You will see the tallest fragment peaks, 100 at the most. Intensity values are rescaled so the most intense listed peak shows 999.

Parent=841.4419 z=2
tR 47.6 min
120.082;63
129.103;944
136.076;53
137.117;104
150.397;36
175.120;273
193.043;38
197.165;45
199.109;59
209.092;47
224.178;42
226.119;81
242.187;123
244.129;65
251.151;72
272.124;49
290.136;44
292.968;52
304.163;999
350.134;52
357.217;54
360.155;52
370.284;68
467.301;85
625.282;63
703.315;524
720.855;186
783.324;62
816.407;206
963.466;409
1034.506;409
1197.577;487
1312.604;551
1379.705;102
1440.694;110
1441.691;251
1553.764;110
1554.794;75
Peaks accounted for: 175.120 = y1 +R, 304.163 = y2 +E, 703.315 = y5 +HFD, 816.407 = y6 +I, 963.466 = y7 +F, 1034.506 = y8 +A, 1197.577 = y9 +Y, 1312.604 = y10 +D, 1440.694 = y11 +K, 720.855 = y11++, 1553.764 = y12 +L, 242.187 = b2 +KL, 370.284 = b3 +K, 224.178 = b2-H2O, 467.301 = b4-H2O, 244.129 = int(KD), 251.151 = int(IH), 350.134 = int(DYA), 357.217 = int(LKD), 120.082 = immonium F, 136.076 = immonium Y
Putative peptide: KLKDYAFIHFDER
How sure: confident, 99%
Molecular formula: C79H116N20O21
Theoretical neutral mass: 1680.8624 Da
Error: +4.1 ppm
Intensity explained: 70%
Neutral mass: 1680.869 Da

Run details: organism=Homo sapiens. Proteolysis: trypsin. Fragmentation used: HCD.